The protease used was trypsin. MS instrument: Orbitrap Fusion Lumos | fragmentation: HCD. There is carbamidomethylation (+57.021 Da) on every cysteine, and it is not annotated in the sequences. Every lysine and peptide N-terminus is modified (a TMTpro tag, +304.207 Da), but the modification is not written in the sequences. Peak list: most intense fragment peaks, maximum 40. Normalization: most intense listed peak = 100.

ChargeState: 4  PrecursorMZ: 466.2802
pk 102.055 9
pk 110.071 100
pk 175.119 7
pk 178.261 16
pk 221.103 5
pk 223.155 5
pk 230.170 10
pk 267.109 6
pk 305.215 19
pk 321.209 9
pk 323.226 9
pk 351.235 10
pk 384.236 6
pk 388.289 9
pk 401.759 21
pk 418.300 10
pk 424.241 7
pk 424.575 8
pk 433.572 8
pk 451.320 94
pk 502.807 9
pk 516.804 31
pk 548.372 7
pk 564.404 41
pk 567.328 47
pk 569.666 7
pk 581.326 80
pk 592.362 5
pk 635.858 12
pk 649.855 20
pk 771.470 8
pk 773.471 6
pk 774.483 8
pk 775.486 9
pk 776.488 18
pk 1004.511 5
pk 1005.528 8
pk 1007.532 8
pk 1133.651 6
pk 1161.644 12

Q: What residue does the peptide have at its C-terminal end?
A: K = lysine.

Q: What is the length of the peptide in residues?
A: It has 10 residues.

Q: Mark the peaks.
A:
451.320  y1 +K
564.404  y2 +L
351.235  y3^2+ +H
418.300  b1 +I
401.759  b4^2+ +RLD
516.804  b6^2+ +TE
1161.644  b7 +E
581.326  b7^2+
649.855  b8^2+ +H
433.572  b8^3+
635.858  y8-H2O^2+
1133.651  a7
267.109  internal-EH
102.055  E immonium
110.071  H immonium
305.215  cleaved tag

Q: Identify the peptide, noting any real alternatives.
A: IRLDTEEHLK - 0.99

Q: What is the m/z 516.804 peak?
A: The ion b6^2+ gives the peak at m/z 516.804; it corresponds to the first 6 residues (IRLDTE), charge 2+.

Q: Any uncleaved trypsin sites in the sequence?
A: 1 missed: after R2.

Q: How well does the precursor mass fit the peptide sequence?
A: Calc. m/z 466.2802, error -0.1 ppm.